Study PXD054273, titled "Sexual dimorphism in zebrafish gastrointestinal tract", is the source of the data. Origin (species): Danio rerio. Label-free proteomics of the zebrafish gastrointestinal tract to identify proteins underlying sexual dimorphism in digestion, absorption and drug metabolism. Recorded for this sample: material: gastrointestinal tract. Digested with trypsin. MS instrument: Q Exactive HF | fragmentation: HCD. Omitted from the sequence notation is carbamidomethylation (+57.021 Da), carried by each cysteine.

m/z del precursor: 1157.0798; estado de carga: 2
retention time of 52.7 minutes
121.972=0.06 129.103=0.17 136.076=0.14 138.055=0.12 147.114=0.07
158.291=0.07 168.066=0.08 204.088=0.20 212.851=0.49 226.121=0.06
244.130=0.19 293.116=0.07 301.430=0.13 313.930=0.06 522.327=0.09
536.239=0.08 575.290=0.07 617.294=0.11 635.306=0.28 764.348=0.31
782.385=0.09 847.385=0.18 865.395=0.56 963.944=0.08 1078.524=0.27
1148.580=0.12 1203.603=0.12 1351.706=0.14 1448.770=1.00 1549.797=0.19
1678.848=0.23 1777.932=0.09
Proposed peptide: YEDKVETPPSTQSTVEYLVK - 90%
Modifications: none | Molecular formula: C103H161N23O37 | Calculated monoisotopic mass: 2312.1424 Da | Mass error: +1.2 ppm | Backbone bonds with an ion: 8 of 19 | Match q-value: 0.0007 | Protein: protein-tyrosine-phosphatase (LOC569071, A0A8M3ANF4) | Protein positions: 226-245 | Taxon: Danio rerio | Stretches of unproven order: Y1-E2, D3-K4, P9-E16, Y17-V19
Peak assignments:
129.103 → y1-H2O
136.076 → immonium Y
147.114 → y1
244.130 → internal-DK
293.116 → b2
522.327 → y4
536.239 → b4
617.294 → b5-H2O
635.306 → b5
764.348 → b6
847.385 → b7-H2O
865.395 → b7
1148.580 → p-NH3 2+
1351.706 → y12
1448.770 → y13
1549.797 → y14
1678.848 → y15
1777.932 → y16